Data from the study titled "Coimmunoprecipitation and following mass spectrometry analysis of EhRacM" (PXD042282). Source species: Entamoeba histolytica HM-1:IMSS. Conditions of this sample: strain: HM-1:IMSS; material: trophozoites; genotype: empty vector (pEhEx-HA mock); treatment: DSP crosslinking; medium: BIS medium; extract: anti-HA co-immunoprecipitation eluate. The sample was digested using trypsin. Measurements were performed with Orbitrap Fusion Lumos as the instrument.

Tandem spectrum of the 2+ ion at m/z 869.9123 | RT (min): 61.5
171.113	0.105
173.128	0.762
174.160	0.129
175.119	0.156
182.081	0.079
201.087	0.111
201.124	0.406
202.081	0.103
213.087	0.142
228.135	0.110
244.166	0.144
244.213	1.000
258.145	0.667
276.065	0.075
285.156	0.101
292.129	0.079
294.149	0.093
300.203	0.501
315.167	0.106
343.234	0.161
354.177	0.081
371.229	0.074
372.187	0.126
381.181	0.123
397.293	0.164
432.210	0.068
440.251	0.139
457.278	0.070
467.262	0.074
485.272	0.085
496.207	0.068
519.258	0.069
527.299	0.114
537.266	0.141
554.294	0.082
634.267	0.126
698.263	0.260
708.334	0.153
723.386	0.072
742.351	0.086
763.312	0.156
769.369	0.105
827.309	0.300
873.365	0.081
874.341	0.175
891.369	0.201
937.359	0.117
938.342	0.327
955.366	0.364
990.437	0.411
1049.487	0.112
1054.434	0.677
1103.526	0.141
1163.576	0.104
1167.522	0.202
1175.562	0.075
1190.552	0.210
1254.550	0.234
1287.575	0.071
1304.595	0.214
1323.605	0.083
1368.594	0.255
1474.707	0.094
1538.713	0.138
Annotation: 294.149 (y2 +M(+15.99)K), 381.181 (y3 +S), 496.207 (y4 +D), 698.263 (y6 +SD), 827.309 (y7 +E), 955.366 (y8 +Q), 1054.434 (y9 +V), 1167.522 (y10 +L), 1254.550 (y11 +S), 1368.594 (y12 +N), 1538.713 (y14 +GL), 201.124 (b2 +SI), 258.145 (b3 +G), 371.229 (b4 +L), 485.272 (b5 +N), 432.210 (y4-CH4SO), 634.267 (y6-CH4SO), 763.312 (y7-CH4SO), 891.369 (y8-CH4SO), 937.359 (y8-H2O), 938.342 (y8-NH3), 990.437 (y9-CH4SO), 1103.526 (y10-CH4SO), 1190.552 (y11-CH4SO), 1304.595 (y12-CH4SO), 1474.707 (y14-CH4SO), 467.262 (b5-H2O), 554.294 (b6-H2O), 173.128 (a2), 343.234 (a4), 457.278 (a5), 171.113 (int. IG), 202.081 (int. NS), 228.135 (int. LN), 285.156 (int. GLN), 315.167 (int. LNS), 372.187 (int. GLNS)
Top hit: SIGLNSLVQESDDSM(+15.99)K
Confidence: 0.99
Formula: C70H119N19O30S
Calculated mass: 1737.8091 Da
Precursor mass error: +0.5 ppm
Matched intensity: 65%
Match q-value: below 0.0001
Protein's organism: Entamoeba histolytica
Residues the ladder does not order: S1-I2, S11-D12, M15-K16